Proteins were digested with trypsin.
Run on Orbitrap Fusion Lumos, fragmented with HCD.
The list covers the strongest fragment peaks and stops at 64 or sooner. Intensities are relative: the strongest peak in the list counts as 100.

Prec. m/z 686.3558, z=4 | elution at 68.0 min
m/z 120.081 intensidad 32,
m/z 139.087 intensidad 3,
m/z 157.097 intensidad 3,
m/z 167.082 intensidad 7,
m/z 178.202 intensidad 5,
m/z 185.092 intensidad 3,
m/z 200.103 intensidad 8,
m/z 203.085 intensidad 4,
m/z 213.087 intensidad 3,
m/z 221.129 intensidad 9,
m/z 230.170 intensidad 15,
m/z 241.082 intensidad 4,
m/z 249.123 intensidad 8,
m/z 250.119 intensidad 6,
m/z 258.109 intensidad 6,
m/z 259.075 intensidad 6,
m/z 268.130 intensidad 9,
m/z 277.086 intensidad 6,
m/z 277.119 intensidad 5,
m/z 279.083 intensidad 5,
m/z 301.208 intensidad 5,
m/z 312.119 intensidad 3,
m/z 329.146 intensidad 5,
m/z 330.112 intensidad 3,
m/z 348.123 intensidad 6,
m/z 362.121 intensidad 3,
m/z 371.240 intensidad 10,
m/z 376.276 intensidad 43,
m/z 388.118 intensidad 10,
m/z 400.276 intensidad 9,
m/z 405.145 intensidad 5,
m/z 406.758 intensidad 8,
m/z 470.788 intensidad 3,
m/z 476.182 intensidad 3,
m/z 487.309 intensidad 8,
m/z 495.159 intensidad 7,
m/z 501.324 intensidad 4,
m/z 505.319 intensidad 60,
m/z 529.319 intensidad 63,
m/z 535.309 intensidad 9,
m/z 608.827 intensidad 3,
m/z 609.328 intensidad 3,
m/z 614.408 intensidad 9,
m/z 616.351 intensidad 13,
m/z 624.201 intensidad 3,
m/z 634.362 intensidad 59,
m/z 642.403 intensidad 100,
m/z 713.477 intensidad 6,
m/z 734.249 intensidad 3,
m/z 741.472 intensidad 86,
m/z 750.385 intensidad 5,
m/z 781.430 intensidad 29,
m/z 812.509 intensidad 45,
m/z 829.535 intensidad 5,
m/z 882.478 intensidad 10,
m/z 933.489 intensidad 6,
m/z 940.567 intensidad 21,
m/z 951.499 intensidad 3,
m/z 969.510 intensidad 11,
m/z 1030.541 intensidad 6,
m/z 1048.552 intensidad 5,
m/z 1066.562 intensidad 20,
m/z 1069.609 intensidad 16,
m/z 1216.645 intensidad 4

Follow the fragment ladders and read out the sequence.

For precursor m/z 686.3558 and charge 4+: neutral mass 2741.394 Da.

y ions read from the C-terminal end; the starting point is water plus a proton (19.018):
y1 376.276: +357.258 = K(+229.16)
y2 505.319: +129.043 = E
y3 634.362: +129.043 = E
y4 781.430: +147.068 = F
y5 882.478: +101.048 = T
y6 969.510: +87.032 = S
y7 1066.562: +97.052 = P
From the last y ion up to MH+: 1675.84 = a stretch of undetermined residues

Stepping through the b ions from the N-terminus, beginning from a proton (1.007):
b1 301.208: +300.201 = A with the terminal +229.16
b2 400.276: +99.068 = V
b3 529.319: +129.043 = E
b4 642.403: +113.084 = L/I
b5 741.472: +99.069 = V
b6 812.509: +71.037 = A
b7 940.567: +128.058 = Q
b8 1069.609: +129.042 = E
b9 1216.645: +147.036 = M(+15.99)

Across the two ladders, b 1216.645 to the complement of y 1066.562: 460.20 = a stretch of undetermined residues

From these steps alone: (tmt)-AVELVAQEM(ox){460.20}PSTFEEK(tmt). Leu and Ile weigh the same, so both are written L.

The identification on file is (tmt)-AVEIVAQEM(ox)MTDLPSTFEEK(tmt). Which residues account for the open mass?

460.20: MTDL, 460.199 by calculation
The peptide's calculated mass is 2741.391 Da.

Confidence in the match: confident
Peak identities:
120.081 immonium F
157.097 int PS-CO
167.082 int PS-H2O
185.092 int PS
200.103 int AQ
221.129 int TF-CO
230.170 intact tag
249.123 int TF
258.109 int QE
259.075 int EM(ox)-H2O
277.086 int EM(ox)
277.119 int FE
279.083 int M(ox)M
301.208 b1
329.146 int AQE
330.112 int MTD-H2O
348.123 int MTD
376.276 y1
400.276 b2
405.145 int QEM(ox)
476.182 int AQEM(ox)
487.309 y2-H2O
495.159 int M(ox)MTD
501.324 a3
505.319 y2
529.319 b3
614.408 a4
616.351 y3-H2O
634.362 y3
642.403 b4
713.477 a5
741.472 b5
781.430 y4
812.509 b6
882.478 y5
940.567 b7
951.499 y6-H2O
969.510 y6
1048.552 y7-H2O
1066.562 y7
1069.609 b8
1216.645 b9